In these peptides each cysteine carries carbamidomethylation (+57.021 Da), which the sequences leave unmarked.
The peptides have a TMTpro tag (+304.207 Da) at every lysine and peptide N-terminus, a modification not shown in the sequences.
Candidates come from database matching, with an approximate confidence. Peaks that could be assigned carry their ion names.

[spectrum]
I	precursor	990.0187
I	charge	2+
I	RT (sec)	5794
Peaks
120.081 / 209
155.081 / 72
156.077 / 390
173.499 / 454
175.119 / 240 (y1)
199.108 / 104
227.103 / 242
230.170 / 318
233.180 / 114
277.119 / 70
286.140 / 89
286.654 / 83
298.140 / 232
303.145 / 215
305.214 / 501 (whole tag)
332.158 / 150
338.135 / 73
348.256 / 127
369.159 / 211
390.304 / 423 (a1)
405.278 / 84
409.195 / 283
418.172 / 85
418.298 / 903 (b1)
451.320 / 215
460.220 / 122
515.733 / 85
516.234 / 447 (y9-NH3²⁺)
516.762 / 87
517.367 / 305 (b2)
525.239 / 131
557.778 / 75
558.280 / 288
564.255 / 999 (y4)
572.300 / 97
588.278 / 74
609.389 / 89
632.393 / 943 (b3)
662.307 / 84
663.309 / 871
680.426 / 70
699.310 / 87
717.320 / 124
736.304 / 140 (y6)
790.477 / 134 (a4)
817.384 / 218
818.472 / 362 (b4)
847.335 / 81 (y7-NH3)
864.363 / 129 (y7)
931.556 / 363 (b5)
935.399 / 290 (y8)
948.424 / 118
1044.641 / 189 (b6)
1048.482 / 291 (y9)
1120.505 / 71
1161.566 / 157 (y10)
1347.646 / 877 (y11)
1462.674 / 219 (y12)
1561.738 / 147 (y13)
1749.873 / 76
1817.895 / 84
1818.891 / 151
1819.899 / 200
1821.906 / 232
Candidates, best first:
* LVDWLLAQGDCQTR - 0.99
Monoisotopic mass: 1978.0267 Da; Explained intensity: 53%; Bond coverage: 10 of 13; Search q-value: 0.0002; Precursor neutral mass: 1978.023 Da; Residues whose order the peaks leave open: G9-D10, C11-T13

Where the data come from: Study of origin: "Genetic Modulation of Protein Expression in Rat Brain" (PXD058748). Sample: Rattus norvegicus. The sample: material: whole brain. The proteins had been digested by trypsin. The measurements used Orbitrap Fusion as the mass spectrometer and HCD for fragmentation.